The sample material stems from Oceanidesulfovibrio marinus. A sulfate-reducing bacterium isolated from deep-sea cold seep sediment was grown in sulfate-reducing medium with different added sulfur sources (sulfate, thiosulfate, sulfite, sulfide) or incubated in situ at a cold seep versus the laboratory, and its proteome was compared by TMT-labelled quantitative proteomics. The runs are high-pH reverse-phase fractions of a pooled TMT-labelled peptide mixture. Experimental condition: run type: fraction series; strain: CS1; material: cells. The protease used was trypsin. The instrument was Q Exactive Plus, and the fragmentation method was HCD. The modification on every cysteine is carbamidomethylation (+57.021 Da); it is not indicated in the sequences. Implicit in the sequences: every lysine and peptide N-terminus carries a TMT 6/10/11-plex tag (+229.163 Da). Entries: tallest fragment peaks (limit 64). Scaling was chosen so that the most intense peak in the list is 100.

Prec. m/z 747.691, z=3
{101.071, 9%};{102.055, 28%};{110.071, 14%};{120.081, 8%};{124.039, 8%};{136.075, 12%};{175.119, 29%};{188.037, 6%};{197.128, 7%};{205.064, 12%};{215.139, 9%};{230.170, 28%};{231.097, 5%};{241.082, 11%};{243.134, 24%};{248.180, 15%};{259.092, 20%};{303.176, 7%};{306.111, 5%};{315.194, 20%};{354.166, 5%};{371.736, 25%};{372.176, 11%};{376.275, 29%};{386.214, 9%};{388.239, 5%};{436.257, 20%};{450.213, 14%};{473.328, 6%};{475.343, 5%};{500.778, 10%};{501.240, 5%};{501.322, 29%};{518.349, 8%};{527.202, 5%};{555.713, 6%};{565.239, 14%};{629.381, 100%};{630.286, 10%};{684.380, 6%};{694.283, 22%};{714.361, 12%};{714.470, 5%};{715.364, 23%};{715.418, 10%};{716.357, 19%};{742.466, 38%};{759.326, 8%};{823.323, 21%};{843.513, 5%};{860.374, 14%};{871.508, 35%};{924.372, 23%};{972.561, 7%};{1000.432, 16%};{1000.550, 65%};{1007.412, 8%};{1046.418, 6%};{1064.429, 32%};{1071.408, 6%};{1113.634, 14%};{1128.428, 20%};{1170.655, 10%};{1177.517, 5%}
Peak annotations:
m/z 175.12: y1 +R
m/z 303.18: y2 +Q
m/z 450.21: y3 +M[Oxidation]
m/z 565.24: y4 +D
m/z 694.28: y5 +E
m/z 823.32: y6 +E
m/z 924.37: y7 +T
m/z 1071.41: y8 +M[Oxidation]
m/z 1128.43: y9 +G
m/z 388.24: b2 +GT
m/z 501.32: b3 +L
m/z 629.38: b4 +Q
m/z 742.47: b5 +L
m/z 871.51: b6 +E
m/z 1000.55: b7 +E
m/z 1113.63: b8 +L
m/z 1170.66: b9 +G
m/z 386.21: y3-CH4SO
m/z 501.24: y4-CH4SO
m/z 630.29: y5-CH4SO
m/z 759.33: y6-CH4SO
m/z 860.37: y7-CH4SO
m/z 1007.41: y8-CH4SO
m/z 527.20: y8-H2O 2+
m/z 1064.43: y9-CH4SO
m/z 555.71: y9-H2O 2+
m/z 1177.52: y10-CH4SO
m/z 473.33: a3
m/z 714.47: a5
m/z 843.51: a6
m/z 972.56: a7
m/z 197.13: int TL-H2O
m/z 205.06: int GM[Oxidation]
m/z 215.14: int TL
m/z 231.10: int TE
m/z 241.08: int EE-H2O
m/z 243.13: int LE
m/z 259.09: int EE
m/z 306.11: int GM[Oxidation]T
m/z 354.17: int LEE-H2O
m/z 372.18: int LEE
m/z 101.07: immonium Q
m/z 102.06: immonium E
m/z 230.17: tag ion
Shortlist: {"GTLQLEELGM[Oxidation]TEEDM[Oxidation]QR": "very high"}
Monoisotopic mass: 2240.0504 Da
Bonds covered: 15 of 16
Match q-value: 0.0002
Species: Oceanidesulfovibrio marinus
Observed mass: 2240.051 Da